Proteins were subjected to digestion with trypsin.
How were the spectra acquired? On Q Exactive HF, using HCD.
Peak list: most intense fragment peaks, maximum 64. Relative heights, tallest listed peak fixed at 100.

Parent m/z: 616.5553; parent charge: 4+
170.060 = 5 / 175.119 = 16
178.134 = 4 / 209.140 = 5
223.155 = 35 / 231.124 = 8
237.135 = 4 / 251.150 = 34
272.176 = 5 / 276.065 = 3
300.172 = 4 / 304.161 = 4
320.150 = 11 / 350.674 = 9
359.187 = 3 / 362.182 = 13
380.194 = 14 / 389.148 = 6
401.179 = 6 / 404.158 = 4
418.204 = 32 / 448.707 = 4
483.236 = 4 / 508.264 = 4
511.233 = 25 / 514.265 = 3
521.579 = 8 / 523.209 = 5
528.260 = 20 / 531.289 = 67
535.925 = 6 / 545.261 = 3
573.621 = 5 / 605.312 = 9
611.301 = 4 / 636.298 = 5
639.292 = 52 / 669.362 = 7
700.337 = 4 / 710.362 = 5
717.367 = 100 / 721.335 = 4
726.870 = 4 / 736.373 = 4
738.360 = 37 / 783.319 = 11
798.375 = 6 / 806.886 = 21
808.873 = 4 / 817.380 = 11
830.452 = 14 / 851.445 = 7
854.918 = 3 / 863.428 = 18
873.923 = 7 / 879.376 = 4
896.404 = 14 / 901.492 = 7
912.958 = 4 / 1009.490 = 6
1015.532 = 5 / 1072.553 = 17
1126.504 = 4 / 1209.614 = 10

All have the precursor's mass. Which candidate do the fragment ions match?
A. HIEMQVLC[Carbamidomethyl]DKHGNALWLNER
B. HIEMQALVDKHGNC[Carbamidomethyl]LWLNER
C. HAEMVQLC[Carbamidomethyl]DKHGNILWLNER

HIEMQVLC[Carbamidomethyl]DKHGNALWLNER, listed as A.

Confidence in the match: 0.99
Labelled peaks: {"175.119": "y1", "223.155": "a2", "251.150": "b2", "272.176": "internal LW-28", "276.065": "internal C[Carbamidomethyl]D", "300.172": "internal LW", "304.161": "y2", "320.150": "b5(2+)", "350.674": "y5-17(2+)", "359.187": "y5(2+)", "362.182": "b3-18", "380.194": "b3", "389.148": "internal EMQ", "401.179": "y3-17", "404.158": "internal C[Carbamidomethyl]DK", "418.204": "y3", "483.236": "a4", "511.233": "b4", "514.265": "y4-17", "521.579": "b13(3+)", "531.289": "y4", "545.261": "b14(3+)", "605.312": "y10(2+)", "611.301": "a5", "639.292": "b5", "669.362": "y11(2+)", "700.337": "y5-17", "710.362": "a6", "717.367": "y5", "721.335": "b6-17", "726.870": "y12(2+)", "738.360": "b6", "798.375": "y13-17(2+)", "806.886": "y13(2+)", "808.873": "b14-17(2+)", "817.380": "b14(2+)", "830.452": "y6", "851.445": "b7", "854.918": "y14-17(2+)", "863.428": "y14(2+)", "873.923": "b15(2+)", "901.492": "y7", "912.958": "y15(2+)", "1015.532": "y8", "1072.553": "y9", "1126.504": "b9", "1209.614": "y10"}